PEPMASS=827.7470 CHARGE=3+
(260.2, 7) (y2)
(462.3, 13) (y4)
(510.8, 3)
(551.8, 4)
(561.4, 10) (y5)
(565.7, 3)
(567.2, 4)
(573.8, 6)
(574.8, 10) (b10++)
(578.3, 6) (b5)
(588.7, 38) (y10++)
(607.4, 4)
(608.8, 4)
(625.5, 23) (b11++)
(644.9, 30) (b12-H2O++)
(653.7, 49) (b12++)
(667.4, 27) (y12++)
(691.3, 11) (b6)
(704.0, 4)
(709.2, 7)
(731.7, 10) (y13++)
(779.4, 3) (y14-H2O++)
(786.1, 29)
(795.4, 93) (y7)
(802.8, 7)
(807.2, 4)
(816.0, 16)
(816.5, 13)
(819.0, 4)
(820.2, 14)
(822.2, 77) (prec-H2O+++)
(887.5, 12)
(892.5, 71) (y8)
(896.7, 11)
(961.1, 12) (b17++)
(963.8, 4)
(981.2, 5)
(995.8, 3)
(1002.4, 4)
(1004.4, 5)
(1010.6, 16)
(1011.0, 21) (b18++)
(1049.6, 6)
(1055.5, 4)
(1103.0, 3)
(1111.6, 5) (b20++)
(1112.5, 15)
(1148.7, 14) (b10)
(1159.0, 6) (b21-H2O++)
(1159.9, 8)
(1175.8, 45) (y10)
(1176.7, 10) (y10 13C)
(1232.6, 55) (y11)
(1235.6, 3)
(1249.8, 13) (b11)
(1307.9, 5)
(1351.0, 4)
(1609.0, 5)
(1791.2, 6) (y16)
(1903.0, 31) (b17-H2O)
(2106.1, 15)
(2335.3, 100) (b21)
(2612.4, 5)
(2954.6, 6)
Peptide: HETPLLSQLETGPWPSFVSDIK, probability 99%
Mods: none; Chemical formula: C114H173N27O35; Precursor error: -15.9 ppm; Intensity explained: 75%; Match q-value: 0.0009; From protein: Sulfite reductase, dissimilatory-type, subunit alpha (dsrA, A0A975GRQ8); Position in protein: 4-25; Species: Desulfonema magnum; Neutral mass: 2480.219 Da; Order taken from the database: H1-L5, S7-L9, P13-W14, S16-F17, S19-D20

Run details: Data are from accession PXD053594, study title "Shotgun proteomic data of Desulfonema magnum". The sample originates from Desulfonema magnum str. Montpellier. Conditions of this sample: material: cells; medium: 4-hydroxybenzoate; extract: whole-cell lysate, in-solution tryptic digest (shotgun). The digest was prepared with trypsin. Mass spectrometer: Bruker Daltonics amaZon series. Expect fragment mass errors of up to 0.5 m/z.